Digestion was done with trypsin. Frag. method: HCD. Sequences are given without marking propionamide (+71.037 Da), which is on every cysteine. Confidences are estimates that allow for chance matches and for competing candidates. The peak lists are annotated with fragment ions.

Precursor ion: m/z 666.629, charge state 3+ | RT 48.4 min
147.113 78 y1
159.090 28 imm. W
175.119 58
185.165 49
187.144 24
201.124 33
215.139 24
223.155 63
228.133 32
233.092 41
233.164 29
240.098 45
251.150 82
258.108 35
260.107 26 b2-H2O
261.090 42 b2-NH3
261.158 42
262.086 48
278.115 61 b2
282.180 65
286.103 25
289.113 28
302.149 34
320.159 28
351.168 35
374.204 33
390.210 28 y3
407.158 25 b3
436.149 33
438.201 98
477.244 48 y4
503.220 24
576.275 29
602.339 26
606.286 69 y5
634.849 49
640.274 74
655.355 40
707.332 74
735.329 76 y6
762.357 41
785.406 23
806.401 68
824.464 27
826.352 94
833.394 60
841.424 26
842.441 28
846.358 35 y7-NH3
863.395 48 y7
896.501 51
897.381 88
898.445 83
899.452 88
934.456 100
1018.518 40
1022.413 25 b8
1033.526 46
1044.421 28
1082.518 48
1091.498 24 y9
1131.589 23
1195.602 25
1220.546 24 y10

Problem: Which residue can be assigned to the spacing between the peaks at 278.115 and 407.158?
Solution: Gap of 129.043 observed, consistent with residue mass 129.043 for glutamate (E).

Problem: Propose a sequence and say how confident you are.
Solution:
  YNEQDKEDLQEESGWK | 99%

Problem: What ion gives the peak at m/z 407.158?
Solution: That peak, m/z 407.158, is b3: the first 3 residues (YNE), charge 1+.

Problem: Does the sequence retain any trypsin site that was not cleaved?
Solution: 1, after K6.

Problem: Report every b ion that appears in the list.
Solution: b2, b3 and b8.